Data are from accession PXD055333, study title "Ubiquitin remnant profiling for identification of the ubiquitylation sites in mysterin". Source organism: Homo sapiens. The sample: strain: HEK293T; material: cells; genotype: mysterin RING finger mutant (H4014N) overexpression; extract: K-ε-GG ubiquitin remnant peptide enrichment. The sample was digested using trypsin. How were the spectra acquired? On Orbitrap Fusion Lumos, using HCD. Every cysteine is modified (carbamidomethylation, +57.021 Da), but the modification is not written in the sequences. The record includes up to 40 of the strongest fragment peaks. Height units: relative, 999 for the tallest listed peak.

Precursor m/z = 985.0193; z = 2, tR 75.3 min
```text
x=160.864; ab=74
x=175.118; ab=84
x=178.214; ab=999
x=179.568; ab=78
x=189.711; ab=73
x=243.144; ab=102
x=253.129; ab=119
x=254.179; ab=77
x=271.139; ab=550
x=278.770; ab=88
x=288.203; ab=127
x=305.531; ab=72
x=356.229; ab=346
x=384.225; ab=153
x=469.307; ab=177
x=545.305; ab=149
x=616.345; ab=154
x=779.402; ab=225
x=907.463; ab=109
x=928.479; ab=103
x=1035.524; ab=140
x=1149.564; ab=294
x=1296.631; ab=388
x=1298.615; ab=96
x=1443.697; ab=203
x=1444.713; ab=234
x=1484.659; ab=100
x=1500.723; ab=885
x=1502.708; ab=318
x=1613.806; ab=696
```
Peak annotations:
y1: 175.118
y2: 288.203
y4: 545.305
y5: 616.345
y6: 779.402
y7: 907.463
y8: 1035.524
y9: 1149.564
y10: 1296.631
y11: 1443.697
y12: 1500.723
y13: 1613.806
y14++: 928.479
b2: 356.229
b3: 469.307
Top candidate: LK(gg)IGFFNQQYAEQLR
Probability: 99%
Formula: C90H137N25O25
Intensity explained: 57%
Bond coverage: 13 of 14
Source protein: ATP-binding cassette sub-family F member 1 (ABCF1, Q8NE71)
Protein positions: 688-702
Order not shown by the fragments: E12-Q13